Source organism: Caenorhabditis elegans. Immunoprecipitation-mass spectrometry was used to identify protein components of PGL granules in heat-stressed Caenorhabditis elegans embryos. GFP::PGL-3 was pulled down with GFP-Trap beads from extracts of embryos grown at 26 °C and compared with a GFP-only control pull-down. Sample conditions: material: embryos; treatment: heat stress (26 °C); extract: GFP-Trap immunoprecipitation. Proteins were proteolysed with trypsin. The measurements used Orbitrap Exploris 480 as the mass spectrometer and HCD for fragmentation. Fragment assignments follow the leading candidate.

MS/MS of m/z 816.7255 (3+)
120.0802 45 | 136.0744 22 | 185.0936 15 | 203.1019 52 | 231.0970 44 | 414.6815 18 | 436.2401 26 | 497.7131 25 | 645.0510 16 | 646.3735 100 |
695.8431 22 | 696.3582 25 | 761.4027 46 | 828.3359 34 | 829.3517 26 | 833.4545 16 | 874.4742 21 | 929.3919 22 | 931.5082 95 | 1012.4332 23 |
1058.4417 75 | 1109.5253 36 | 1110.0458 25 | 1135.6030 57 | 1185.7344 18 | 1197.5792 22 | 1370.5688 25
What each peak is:
y4	436.24
y6 +PI	646.37
y7 +D	761.40
y8 +I	874.47
y9 +G	931.51
y11 +GF	1135.60
y21 2+	1109.53
b2 +TE	231.10
b8	929.39
b9 +E	1058.44
b13	1370.57
a2	203.10
int(PS)	185.09
Imm-F	120.08
Top hit: TEPERNSDEPSAGFGIDPITTSK
Est. probability: 90%
Calculated monoisotopic mass: 2447.1452 Da
Mass error: +3.9 ppm
Intensity explained: 69%
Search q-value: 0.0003
Neutral mass: 2447.155 Da